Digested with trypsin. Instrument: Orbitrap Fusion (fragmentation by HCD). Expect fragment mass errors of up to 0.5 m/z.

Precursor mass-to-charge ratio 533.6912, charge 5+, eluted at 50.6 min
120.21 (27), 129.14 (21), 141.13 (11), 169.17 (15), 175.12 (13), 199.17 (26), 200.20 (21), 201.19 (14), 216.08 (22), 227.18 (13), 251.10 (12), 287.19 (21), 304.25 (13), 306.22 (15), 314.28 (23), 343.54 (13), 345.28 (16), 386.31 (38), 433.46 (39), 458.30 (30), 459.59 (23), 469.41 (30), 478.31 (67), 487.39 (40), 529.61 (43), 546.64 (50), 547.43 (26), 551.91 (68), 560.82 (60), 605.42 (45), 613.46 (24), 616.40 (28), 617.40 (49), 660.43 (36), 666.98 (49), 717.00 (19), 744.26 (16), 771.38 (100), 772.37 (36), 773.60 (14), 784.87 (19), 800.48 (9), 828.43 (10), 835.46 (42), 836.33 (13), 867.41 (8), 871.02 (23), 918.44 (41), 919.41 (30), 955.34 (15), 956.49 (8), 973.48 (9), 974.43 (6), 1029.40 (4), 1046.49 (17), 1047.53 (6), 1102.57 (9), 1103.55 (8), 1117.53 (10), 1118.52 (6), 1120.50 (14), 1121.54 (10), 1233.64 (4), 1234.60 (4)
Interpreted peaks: 120.21 (immonium F); 129.14 (y1-H2O); 199.17 (a2); 227.18 (b2); 386.31 (y6^2); 478.31 (y12^3); 487.39 (b9^2); 560.82 (b10^2); 616.40 (y10^2); 617.40 (b11^2); 660.43 (y17^3); 666.98 (y11^2 or b12^2); 771.38 (y6); 772.37 (y6 M+1); 918.44 (y7); 919.41 (y7 M+1); 973.48 (b9); 974.43 (b9 M+1); 1029.40 (y8-NH3); 1046.49 (y8); 1047.53 (y8 M+1); 1102.57 (b10-H2O); 1117.53 (y9); 1118.52 (y9 M+1); 1120.50 (b10); 1121.54 (b10 M+1); 1233.64 (b11); 1234.60 (b11 M+1)
Best match: LLHQHGISSFLVTNAQFPEEIRK (prob. 0.99)
Chemical formula: C121H190N34O34 | Backbone bonds with an ion: 10 of 22 | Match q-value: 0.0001 | Source protein: S-adenosyl-L-methionine-dependent tRNA 4-demethylwyosine synthase TYW1 (Tyw1, Q8BJM7) | Species: Mus musculus